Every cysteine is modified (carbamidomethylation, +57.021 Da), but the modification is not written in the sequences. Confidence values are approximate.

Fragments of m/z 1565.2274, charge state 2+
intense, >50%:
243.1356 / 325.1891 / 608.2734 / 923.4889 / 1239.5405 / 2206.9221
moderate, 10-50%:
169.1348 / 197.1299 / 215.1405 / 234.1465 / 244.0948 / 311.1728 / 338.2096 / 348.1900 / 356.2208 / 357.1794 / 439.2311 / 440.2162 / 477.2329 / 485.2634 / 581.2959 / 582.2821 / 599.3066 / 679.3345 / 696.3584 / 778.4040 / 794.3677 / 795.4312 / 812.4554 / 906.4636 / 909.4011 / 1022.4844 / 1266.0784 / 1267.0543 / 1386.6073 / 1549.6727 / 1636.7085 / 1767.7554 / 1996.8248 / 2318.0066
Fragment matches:
ion	m/z
y2	234.1465
y3	348.1900
y4	477.2329
y5	608.2734
y7	794.3677
y8	909.4011
y9	1022.4844
y11	1239.5405
y12	1386.6073
y13	1549.6727
y14	1636.7085
y15	1767.7554
y17	1996.8248
y22^2	1266.0784
b2	243.1356
b3	356.2208
b4	485.2634
b5	599.3066
b6	696.3584
b7	795.4312
b8	923.4889
y20-NH3	2318.0066
b3-H2O	338.2096
b5-H2O	581.2959
b5-NH3	582.2821
b6-NH3	679.3345
b7-NH3	778.4040
b8-NH3	906.4636
a2	215.1405
internal PV-CO	169.1348
internal PV	197.1299
internal EN	244.0948
internal NPV	311.1728
internal PVQ	325.1891
internal LEN	357.1794
internal NPVQ	439.2311
internal ENPV	440.2162
Possible sequences:
1. ELLENPVQPINDMSYFGCLDSVMENSK [99%]
Modifications: only the fixed ones
Chemical formula: C134H209N33O47S3
Calculated mass: 3128.4141 Da
Matched intensity: 89%
Protein's organism: Homo sapiens
Stretches of unproven order: E1-L2, P9-I10, N11-D12, G17-C18, S21-V22, S26-K27

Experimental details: The sample under study is from Homo sapiens. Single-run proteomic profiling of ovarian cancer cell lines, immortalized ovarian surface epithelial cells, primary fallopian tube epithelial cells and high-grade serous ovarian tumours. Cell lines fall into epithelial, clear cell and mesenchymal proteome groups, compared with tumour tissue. Experimental condition: material: cell line; strain: IOSE397. Digestion enzyme: trypsin. Fragmentation was carried out by HCD.